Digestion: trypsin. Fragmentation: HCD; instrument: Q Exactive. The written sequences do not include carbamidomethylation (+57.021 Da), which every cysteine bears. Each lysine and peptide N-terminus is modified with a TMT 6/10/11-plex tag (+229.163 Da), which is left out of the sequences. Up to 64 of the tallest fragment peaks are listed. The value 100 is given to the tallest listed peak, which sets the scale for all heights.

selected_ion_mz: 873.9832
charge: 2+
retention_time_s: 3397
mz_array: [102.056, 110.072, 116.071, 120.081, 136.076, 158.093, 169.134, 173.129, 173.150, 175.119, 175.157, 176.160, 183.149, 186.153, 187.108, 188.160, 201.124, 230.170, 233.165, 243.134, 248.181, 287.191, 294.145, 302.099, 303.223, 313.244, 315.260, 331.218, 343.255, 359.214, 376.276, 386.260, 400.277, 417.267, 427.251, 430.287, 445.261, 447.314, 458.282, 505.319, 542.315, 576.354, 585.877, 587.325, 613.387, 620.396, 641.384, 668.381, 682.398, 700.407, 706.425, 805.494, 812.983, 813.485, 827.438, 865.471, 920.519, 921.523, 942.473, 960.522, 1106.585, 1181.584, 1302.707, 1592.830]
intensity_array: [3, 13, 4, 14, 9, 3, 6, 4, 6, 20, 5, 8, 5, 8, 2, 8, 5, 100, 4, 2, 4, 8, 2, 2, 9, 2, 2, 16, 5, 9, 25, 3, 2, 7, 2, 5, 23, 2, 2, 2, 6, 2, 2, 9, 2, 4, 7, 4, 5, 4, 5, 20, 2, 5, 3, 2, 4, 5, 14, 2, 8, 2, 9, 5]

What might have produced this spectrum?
{"TNPVGEDVASIFLR": 0.99}

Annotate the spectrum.
175.119 → y1
706.425 → y6
805.494 → y7
920.519 → y8
1106.585 → y10
1302.707 → y12
331.218 → b1
445.261 → b2
542.315 → b3
641.384 → b4
942.473 → b7
158.093 → y1-NH3
427.251 → b2-H2O
303.223 → a1
417.267 → a2
613.387 → a4
865.471 → prec-NH3²⁺
302.099 → internal GED
102.056 → Imm-E
120.081 → Imm-F
230.170 → intact tag
921.523 → y8 iso1